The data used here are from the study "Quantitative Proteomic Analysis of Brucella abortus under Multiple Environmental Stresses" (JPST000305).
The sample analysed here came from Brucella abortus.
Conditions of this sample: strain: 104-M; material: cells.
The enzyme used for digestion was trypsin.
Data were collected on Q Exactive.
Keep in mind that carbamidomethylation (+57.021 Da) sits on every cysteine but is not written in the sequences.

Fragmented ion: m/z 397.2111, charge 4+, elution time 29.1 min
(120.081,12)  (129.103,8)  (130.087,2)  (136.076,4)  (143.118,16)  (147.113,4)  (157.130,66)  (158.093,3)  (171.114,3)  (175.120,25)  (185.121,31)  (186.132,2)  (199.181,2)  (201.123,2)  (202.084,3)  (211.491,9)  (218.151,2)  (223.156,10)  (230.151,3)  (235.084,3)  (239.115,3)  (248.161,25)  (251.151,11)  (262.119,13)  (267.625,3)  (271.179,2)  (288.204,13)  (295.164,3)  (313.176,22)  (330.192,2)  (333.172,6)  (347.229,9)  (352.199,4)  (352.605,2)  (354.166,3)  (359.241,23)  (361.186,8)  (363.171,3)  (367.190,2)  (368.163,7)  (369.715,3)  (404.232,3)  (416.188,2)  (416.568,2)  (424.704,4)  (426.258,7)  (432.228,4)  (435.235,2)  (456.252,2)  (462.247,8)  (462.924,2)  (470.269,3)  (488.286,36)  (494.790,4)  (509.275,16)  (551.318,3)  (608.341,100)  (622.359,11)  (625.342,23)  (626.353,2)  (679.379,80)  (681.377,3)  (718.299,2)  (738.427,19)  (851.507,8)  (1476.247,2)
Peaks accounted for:
m/z 175.120: y1 +R
m/z 288.204: y2 +L
m/z 359.241: y3 +A
m/z 488.286: y4 +E
m/z 625.342: y5 +H
m/z 313.176: y5²⁺
m/z 738.427: y6 +L
m/z 369.715: y6²⁺
m/z 851.507: y7 +L
m/z 426.258: y7²⁺
m/z 494.790: y8²⁺ +H
m/z 330.192: y8³⁺
m/z 416.568: y11³⁺ +SAT
m/z 462.247: y12³⁺ +H
m/z 202.084: b2 +SN
m/z 368.163: b7²⁺
m/z 424.704: b8²⁺ +L
m/z 158.093: y1-NH3
m/z 271.179: y2-NH3
m/z 470.269: y4-H2O
m/z 718.299: b7-NH3
m/z 416.188: b8-NH3²⁺
m/z 352.199: int(THL)
Possible identities:
  SNHSATHLLHEALR | 0.99
Elemental formula: C67H108N24O21
Theoretical neutral mass: 1584.8121 Da
Mass error: +2.0 ppm
Intensity explained: 31%
Protein: Alanine--tRNA ligase (alaS, Q57CU0)
Location: 562-575
Species: Brucella abortus
Order not shown by the fragments: S1-N2, S4-T6
Further peaks fit a co-eluting peptide: LAGGFVTK (2+), giving y1 147.113, y2 248.161, y3 347.229, y5 551.318, y6 608.341, y7 679.379